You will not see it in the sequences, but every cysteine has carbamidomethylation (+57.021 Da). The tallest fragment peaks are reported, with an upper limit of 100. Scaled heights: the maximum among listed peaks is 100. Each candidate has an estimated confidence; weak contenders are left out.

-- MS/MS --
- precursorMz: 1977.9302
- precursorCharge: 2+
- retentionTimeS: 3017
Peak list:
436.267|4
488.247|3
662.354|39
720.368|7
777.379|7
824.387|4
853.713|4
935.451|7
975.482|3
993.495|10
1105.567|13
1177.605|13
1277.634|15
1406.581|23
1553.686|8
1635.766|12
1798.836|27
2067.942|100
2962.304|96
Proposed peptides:
1. YLGPFSVQTPSYLTGEFPGDYGWDTAGLSADPEAFAK, probability 0.90
Modifications: none; Chemical formula: C184H256N40O58; Theoretical neutral mass: 3953.8312 Da; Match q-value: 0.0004; Organism: Arabidopsis thaliana
Assigned peaks: 662.354 = y6 | 777.379 = y7 | 935.451 = y9 | 975.482 = b9-H2O | 993.495 = b9 | 1105.567 = y11 | 1177.605 = b11 | 1277.634 = y13 | 1635.766 = y16 | 1798.836 = y17 | 2067.942 = y20 | 2962.304 = y28

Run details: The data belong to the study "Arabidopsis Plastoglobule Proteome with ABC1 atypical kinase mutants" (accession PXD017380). Species sampled: Arabidopsis thaliana. The protease here was trypsin. The mass spectrometer used for acquisition was Q Exactive.